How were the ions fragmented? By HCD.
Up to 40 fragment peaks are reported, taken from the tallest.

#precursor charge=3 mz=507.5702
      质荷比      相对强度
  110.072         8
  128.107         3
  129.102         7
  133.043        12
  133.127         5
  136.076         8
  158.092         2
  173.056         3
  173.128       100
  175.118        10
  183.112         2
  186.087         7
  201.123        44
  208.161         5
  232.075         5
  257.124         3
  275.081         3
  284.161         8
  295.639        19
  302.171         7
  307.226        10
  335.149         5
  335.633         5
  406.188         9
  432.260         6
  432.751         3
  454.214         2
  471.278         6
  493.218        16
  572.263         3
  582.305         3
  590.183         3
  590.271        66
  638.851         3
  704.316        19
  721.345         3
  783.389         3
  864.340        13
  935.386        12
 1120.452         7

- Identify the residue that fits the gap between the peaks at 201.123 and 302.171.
  The step is 101.048; threonine (T) has residue mass 101.048 and matches it.

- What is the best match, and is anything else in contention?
  TVTVGQAC[+57.0215]NPSAC[+57.0215]R [secure, 99%]

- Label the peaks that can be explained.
  C(cam) immonium at 133.043, y1-NH3 at 158.092, a2 at 173.128, y1 at 175.118, b2-H2O at 183.112, GQ internal at 186.087, b2 at 201.123, AC[+57.0215] internal at 232.075, GQA internal at 257.124, C[+57.0215]N internal at 275.081, b3-H2O at 284.161, y5^2+ at 295.639, b3 at 302.171, y2 at 335.149, y3 at 406.188, y4 at 493.218, y5-H2O at 572.263, y5 at 590.271, y6 at 704.316, y7 at 864.340, y8 at 935.386, y10 at 1120.452